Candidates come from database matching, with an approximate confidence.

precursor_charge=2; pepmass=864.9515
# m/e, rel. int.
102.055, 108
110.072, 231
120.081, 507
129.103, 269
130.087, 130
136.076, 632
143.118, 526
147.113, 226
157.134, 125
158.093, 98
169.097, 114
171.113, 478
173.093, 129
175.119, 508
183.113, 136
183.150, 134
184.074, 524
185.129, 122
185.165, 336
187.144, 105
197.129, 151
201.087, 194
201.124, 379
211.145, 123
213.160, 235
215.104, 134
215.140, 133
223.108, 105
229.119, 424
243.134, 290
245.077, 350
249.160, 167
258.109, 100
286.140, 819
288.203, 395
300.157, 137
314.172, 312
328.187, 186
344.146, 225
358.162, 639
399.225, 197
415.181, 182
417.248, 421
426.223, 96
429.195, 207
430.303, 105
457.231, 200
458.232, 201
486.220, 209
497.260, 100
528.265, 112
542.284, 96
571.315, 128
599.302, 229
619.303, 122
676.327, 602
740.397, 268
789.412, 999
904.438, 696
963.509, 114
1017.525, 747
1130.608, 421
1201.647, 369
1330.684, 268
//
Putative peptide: unknown
Precursor neutral mass: 1727.888 Da

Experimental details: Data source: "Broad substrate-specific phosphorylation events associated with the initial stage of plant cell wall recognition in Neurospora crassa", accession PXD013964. The sample originates from Neurospora crassa. Sample conditions: strain: FGSC 2489; genotype: wild type; medium: Vogel's salts, pre-grown on 2% sucrose; treatment: D-galacturonic acid + L-rhamnose; dose: 1 mM each; time: 2 minute. For digestion, trypsin was used. Spectra from Q Exactive.